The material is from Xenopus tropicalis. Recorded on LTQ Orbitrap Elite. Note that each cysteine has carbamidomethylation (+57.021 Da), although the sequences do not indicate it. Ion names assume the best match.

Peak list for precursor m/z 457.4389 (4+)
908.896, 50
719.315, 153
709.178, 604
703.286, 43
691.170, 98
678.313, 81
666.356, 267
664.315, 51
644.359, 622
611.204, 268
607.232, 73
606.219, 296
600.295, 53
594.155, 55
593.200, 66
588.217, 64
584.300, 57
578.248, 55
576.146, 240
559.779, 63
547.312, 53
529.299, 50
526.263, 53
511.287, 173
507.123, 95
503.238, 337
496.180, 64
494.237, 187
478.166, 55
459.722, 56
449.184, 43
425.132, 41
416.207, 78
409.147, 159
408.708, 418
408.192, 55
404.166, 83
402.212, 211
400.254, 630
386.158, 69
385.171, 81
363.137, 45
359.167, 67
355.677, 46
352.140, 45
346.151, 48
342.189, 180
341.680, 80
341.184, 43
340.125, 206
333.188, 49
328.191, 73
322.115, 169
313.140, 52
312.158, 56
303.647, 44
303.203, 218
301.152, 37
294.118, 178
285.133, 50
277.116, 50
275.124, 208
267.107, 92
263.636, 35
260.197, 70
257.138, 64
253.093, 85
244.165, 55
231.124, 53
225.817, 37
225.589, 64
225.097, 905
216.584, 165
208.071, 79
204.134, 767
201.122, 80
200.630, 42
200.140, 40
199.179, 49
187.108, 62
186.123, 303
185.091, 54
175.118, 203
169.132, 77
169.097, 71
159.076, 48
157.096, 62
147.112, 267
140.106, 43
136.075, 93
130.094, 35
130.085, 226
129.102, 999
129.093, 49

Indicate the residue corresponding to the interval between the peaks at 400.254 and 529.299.
The two peaks differ by 129.045; this matches glutamate (E), residue mass 129.043.

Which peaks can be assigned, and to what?
y1 +K at 147.112 | y2 +G at 204.134 | y3 +V at 303.203 | y4 +P at 400.254 | y4^2+ at 200.630 | y5 +E at 529.299 | y6 +H at 666.356 | y7^2+ +H at 402.212 | y8^2+ +D at 459.722 | y9^2+ +S at 503.238 | y10^2+ +L at 559.779 | b2 +SH at 225.097 | b4 +S[Phospho]D at 507.123 | b5 +S at 594.155 | b6 +D at 709.178 | y1-H2O at 129.102 | y1-NH3 at 130.085 | y2-H2O at 186.123 | y2-NH3 at 187.108 | y5-H2O at 511.287 | y9-H2O^2+ at 494.237 | b3-H3PO4 at 294.118 | b4-H3PO4 at 409.147 | b5-H3PO4 at 496.180 | b5-H2O at 576.146 | b6-H3PO4 at 611.204 | b6-H2O at 691.170 | internal VG at 157.096 | internal LS at 201.122 | internal DH at 253.093 | internal HE at 267.107 | internal HH at 275.124 | internal SDH-H2O at 322.115 | internal SDH at 340.125 | internal HHE-H2O at 386.158 | internal HHE at 404.166

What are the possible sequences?
1. SHS[Phospho]DSDLSDHHEPVGK - 0.95